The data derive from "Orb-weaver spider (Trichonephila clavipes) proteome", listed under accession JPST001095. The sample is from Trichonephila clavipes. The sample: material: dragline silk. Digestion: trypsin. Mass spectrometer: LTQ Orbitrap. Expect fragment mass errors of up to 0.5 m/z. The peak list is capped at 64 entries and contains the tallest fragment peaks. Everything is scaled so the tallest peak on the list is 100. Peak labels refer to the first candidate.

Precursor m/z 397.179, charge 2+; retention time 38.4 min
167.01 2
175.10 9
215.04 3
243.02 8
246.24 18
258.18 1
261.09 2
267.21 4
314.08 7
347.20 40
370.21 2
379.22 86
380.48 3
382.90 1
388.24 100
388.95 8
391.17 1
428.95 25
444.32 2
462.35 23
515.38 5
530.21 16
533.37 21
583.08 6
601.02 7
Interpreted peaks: y1 175.10 | y2 246.24 | y3 347.20 | y4 462.35 | y5 533.37 | y5++ 267.21 | b2 261.09 | y4-H2O 444.32 | y5-H2O 515.38 | b2-H2O 243.02 | b3-H2O 314.08 | b5-H2O 530.21 | parent-H2O++ 388.24
Shortlist:
  EMAN[Deamidated]TAR [0.99]
Formula: C30H52N10O13S | Calculated monoisotopic mass: 792.3436 Da | Bonds covered: 5 of 6 | Protein: Aciniform spidroin 1A variant 1 (AcSp1A1, A0A8X6WHC4) | Organism: Trichonephila clavipes